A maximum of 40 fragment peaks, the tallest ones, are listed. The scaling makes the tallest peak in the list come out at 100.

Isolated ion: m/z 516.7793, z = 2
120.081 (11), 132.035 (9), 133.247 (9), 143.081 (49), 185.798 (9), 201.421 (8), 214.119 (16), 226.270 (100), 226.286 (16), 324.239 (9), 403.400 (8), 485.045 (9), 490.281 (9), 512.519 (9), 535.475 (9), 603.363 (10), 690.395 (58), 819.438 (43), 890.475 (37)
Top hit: AAAESLLAMR - confident
Mods: none
Elemental formula: C43H77N13O14S
Calculated mass: 1031.5434 Da
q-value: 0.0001
Observed mass: 1031.544 Da
Order not fixed by the main ion series: L7-R10
What each peak is: 143.081 -> b2, 214.119 -> b3, 490.281 -> y4, 603.363 -> y5, 690.395 -> y6, 819.438 -> y7, 890.475 -> y8

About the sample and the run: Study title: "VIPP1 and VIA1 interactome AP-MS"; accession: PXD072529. Organisms in this study: Synechocystis sp. PCC 6803 and Chlamydomonas reinhardtii. The sample: extract: co-immunoprecipitation eluate, in-gel trypsin digest. The protease here was trypsin. Fragmentation | HCD.